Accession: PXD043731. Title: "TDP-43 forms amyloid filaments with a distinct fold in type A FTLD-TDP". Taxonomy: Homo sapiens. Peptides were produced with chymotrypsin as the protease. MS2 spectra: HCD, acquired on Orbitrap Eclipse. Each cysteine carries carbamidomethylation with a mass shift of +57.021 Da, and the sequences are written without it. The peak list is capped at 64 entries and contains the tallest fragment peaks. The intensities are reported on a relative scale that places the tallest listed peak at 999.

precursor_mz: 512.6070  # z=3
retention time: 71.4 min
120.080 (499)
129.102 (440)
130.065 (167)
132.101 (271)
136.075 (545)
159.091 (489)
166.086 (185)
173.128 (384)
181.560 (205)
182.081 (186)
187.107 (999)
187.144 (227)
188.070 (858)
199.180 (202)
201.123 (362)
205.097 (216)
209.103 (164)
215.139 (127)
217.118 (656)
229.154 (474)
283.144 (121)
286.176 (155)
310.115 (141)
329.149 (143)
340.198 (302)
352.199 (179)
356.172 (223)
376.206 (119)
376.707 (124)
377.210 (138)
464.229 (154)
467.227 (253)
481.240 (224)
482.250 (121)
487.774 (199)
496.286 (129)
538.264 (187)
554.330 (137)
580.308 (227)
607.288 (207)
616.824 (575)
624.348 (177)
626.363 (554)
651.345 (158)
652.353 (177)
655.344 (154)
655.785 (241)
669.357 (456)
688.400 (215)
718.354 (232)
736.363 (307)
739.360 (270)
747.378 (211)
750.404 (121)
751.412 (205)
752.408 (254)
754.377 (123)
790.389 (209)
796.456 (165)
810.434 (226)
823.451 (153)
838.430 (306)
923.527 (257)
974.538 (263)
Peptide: ITHEVSSLDTLHAL - firm
PTMs: none; Chemical formula: C67H110N18O23; Calculated monoisotopic mass: 1534.7991 Da; Bond coverage: 9 of 13; From protein: SRC kinase signaling inhibitor 1 (SRCIN1, Q9C0H9); Taxon: Homo sapiens; Neutral mass: 1534.799 Da
Peak annotations: 132.101 = y1 +L; 340.198 = y3 +HA; 554.330 = y5 +TL; 669.357 = y6 +D; 215.139 = b2 +IT; 352.199 = b3 +H; 481.240 = b4 +E; 580.308 = b5 +V; 754.377 = b7 +SS; 651.345 = y6-H2O; 736.363 = b7-H2O; 187.144 = a2